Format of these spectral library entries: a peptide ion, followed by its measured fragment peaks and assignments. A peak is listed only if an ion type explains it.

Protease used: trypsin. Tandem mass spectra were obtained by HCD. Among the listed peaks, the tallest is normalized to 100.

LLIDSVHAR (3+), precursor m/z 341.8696
110.072(9) "imm. H",
158.092(1) "y1-NH3",
159.113(5) "internal SV-CO",
175.119(21) "y1",
187.108(1) "internal SV",
192.111(14) "y3^2+",
199.181(67) "a2",
201.123(11) "internal ID-CO",
209.104(2) "internal HA",
227.175(12) "b2",
229.118(14) "internal ID",
229.130(1) "y2-NH3",
241.645(4) "y4^2+",
246.156(13) "y2",
285.162(8) "y5^2+",
298.140(4) "internal IDS-H2O",
316.150(3) "internal IDS",
324.167(3) "internal SVH",
366.189(7) "y3-NH3",
383.215(34) "y3",
399.218(6) "y7^2+",
439.194(3) "internal DSVH",
482.283(11) "y4",
552.287(3) "y5-NH3",
569.315(50) "y5",
666.333(6) "y6-H2O",
667.316(7) "y6-NH3",
684.342(100) "y6",
797.425(8) "y7"
P(correct): 99%